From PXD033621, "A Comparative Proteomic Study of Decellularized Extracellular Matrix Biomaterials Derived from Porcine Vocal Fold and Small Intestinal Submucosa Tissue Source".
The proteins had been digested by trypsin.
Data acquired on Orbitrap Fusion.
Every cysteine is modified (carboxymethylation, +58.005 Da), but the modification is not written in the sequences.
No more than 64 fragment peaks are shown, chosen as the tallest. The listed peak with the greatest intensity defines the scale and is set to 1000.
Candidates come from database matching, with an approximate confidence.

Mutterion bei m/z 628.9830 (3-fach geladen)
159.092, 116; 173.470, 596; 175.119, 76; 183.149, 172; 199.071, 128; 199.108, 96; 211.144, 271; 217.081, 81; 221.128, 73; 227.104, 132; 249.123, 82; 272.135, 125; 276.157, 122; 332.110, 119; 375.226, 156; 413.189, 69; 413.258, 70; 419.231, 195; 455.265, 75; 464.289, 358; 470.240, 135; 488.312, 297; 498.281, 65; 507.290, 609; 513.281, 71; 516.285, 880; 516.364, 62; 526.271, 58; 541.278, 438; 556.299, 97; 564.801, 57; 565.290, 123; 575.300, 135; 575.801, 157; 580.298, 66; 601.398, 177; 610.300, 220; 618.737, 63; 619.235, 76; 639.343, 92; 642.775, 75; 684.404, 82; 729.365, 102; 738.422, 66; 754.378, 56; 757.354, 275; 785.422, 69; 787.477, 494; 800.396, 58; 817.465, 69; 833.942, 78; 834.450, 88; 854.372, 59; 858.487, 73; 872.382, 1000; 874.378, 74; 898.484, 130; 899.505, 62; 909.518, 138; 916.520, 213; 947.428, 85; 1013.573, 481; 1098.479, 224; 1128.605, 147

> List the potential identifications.
RDPTASEDPEWILVEK
Confidence in the match: firm

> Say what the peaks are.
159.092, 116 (Imm-W); 173.470, 596 (unassigned); 175.119, 76 (unassigned); 183.149, 172 (unassigned); 199.071, 128 (unassigned); 199.108, 96 (internal PT); 211.144, 271 (unassigned); 217.081, 81 (unassigned); 221.128, 73 (unassigned); 227.104, 132 (internal PE); 249.123, 82 (unassigned); 272.135, 125 (b2); 276.157, 122 (y2); 332.110, 119 (internal SED); 375.226, 156 (y3); 413.189, 69 (internal PEW); 413.258, 70 (internal WIL); 419.231, 195 (unassigned); 455.265, 75 (unassigned); 464.289, 358 (unassigned); 470.240, 135 (b4); 488.312, 297 (y4); 498.281, 65 (y8-H2O(2+)); 507.290, 609 (y8(2+)); 513.281, 71 (a5); 516.285, 880 (unassigned); 516.364, 62 (unassigned); 526.271, 58 (internal PEWI); 541.278, 438 (b5); 556.299, 97 (unassigned); 564.801, 57 (y9(2+)); 565.290, 123 (unassigned); 575.300, 135 (unassigned); 575.801, 157 (unassigned); 580.298, 66 (unassigned); 601.398, 177 (y5); 610.300, 220 (b6-H2O); 618.737, 63 (unassigned); 619.235, 76 (unassigned); 639.343, 92 (unassigned); 642.775, 75 (unassigned); 684.404, 82 (unassigned); 729.365, 102 (unassigned); 738.422, 66 (internal PEWILV); 754.378, 56 (unassigned); 757.354, 275 (b7); 785.422, 69 (unassigned); 787.477, 494 (y6); 800.396, 58 (unassigned); 817.465, 69 (unassigned); 833.942, 78 (unassigned); 834.450, 88 (unassigned); 854.372, 59 (b8-H2O); 858.487, 73 (unassigned); 872.382, 1000 (b8); 874.378, 74 (unassigned); 898.484, 130 (unassigned); 899.505, 62 (unassigned); 909.518, 138 (unassigned); 916.520, 213 (y7); 947.428, 85 (unassigned); 1013.573, 481 (y8); 1098.479, 224 (b10); 1128.605, 147 (y9)

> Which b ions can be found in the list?
b2, b4, b5, b7, b8 and b10.

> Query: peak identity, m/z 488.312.
Assignment for m/z 488.312: y4, i.e. the last 4 residues (LVEK), charge 1+.

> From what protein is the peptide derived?
Reticulocalbin-2 (RCN2, A0A4X1TWE4), residues 217 to 232.

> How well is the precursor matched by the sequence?
By calculation the m/z is 628.9828, which means an error of +0.4 ppm.